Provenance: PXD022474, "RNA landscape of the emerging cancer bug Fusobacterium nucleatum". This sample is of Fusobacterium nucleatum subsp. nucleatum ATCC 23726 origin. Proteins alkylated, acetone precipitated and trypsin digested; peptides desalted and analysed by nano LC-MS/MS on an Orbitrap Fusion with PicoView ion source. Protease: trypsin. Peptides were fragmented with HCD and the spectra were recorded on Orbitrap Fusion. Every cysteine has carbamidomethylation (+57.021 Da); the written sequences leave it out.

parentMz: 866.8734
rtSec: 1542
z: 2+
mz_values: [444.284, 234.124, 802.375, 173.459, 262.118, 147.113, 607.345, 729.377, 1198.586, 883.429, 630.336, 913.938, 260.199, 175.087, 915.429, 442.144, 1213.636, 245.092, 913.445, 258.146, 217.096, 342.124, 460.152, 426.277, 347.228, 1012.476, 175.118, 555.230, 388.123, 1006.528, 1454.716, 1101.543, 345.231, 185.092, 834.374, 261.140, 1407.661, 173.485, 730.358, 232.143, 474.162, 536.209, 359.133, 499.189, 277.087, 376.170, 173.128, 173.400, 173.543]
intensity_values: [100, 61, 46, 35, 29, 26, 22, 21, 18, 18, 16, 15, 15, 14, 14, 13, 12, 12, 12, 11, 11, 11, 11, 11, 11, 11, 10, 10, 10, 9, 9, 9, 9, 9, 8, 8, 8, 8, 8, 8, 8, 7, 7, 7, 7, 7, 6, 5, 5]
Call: NFNDTEEM[Oxidation]EYPSLK, very high
Mods: oxidation on M8
Monoisotopic mass: 1731.7298 Da
Error: +1.4 ppm
Intensity explained: 46%
Bonds covered: 8 of 13
Source protein: 2-hydroxyglutaryl-CoA dehydratase D-component (hgdB, D5RC19)
Peptide ends: one end was not made by the enzyme
Peaks accounted for: y1+ at 147.113; int(PS) at 185.092; a2+ at 234.124; b2-NH3+ at 245.092; y2+ at 260.199; b2+ at 262.118; int(EM[Oxidation]) at 277.087; y3+ at 347.228; b3-NH3+ at 359.133; y4-H2O+ at 426.277; y4+ at 444.284; b4-NH3+ at 474.162; y5+ at 607.345; y7+ at 883.429; y8+ at 1012.476